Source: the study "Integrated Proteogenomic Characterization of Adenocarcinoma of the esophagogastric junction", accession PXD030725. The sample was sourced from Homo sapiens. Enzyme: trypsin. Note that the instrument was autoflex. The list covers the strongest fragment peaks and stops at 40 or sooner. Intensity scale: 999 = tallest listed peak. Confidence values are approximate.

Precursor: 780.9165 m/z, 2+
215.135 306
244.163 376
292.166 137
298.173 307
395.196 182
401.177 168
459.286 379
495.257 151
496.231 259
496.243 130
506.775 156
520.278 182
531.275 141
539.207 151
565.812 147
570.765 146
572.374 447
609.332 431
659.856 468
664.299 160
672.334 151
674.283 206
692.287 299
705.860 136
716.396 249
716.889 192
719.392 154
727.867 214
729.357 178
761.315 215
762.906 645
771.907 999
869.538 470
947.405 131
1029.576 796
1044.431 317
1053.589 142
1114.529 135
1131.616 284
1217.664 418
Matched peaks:
244.163	y2
298.173	internal-SPI
459.286	y4
506.775	y9-NH3(2+)
565.812	y10(2+)
572.374	y5
609.332	y11(2+)
659.856	y12(2+)
664.299	a6
674.283	b6-H2O
692.287	b6
716.396	y13(2+)
761.315	b7-H2O
771.907	p-H2O(2+)
869.538	y8
1029.576	y9
1217.664	y11
Rank 1: ELTSTC[Carbamidomethyl]SPIISKPK, 0.99
Intensity explained: 58% | Bonds covered: 9 of 13 | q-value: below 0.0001 | From protein: Heat shock 70 kDa protein 4 (HSPA4, P34932) | Taxon: Homo sapiens | Observed mass: 1559.818 Da